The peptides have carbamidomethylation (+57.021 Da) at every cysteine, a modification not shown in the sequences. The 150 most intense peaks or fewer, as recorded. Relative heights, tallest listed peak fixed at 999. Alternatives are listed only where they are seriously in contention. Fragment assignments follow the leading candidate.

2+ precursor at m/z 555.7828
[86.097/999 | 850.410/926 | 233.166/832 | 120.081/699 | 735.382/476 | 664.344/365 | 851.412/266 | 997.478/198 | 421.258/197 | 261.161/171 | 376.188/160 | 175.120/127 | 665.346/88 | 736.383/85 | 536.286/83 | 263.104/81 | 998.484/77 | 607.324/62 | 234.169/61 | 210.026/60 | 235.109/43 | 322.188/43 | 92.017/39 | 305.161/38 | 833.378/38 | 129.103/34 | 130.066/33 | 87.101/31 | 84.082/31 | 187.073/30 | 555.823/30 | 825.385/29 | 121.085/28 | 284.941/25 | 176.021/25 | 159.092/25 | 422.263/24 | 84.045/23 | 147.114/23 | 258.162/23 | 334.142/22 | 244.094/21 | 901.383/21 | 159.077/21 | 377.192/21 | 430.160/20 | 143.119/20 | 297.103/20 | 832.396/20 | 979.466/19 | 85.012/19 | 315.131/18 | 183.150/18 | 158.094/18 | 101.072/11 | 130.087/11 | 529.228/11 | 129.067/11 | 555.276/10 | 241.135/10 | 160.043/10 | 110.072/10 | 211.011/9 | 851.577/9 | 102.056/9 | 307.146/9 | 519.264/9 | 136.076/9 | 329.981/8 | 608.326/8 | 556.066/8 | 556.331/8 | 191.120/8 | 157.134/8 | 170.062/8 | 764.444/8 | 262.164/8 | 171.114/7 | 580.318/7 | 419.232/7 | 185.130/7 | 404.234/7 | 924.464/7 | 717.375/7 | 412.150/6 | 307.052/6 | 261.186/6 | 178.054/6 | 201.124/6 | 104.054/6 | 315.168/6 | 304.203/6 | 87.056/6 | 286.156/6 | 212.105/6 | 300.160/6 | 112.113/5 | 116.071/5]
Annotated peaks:
- 86.097: L/I immonium
- 850.410: y8
- 233.166: a2
- 120.081: F immonium
- 735.382: y7
- 664.344: y6
- 851.412: y8 isotope
- 997.478: y9
- 421.258: y3
- 261.161: b2
- 376.188: b3
- 175.120: y1
- 665.346: y6 isotope
- 736.383: y7 isotope
- 536.286: y4
- 263.104: int(FD)
- 998.484: y9 isotope
- 607.324: y5
- 234.169: a2 isotope
- 235.109: int(FD-CO)
- 322.188: y2
- 305.161: y2-NH3
- 833.378: y8-NH3
- 87.101: L/I immonium isotope
- 187.073: int(DA)
- 121.085: F immonium isotope
- 422.263: y3 isotope
- 334.142: int(FDA)
- 244.094: int(DAG)
- 159.077: int(DA-CO)
- 377.192: b3 isotope
- 832.396: y8-H2O
- 979.466: y9-H2O
- 315.131: int(DAGA)
- 158.094: y1-NH3
- 101.072: int(AG-CO)
- 129.067: int(AG)
- 519.264: y4-NH3
- 608.326: y5 isotope
- 262.164: b2 isotope
- 404.234: y3-NH3
- 717.375: y7-H2O
Best match: LFDAGADVFR [high]
Modifications: none; Formula: C51H75N13O15; Precursor mass error: +0.4 ppm; Share of listed intensity explained: 89%; Bond coverage: 9 of 9; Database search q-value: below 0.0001

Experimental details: Protein cleavage by trypsin. MS used: Q Exactive.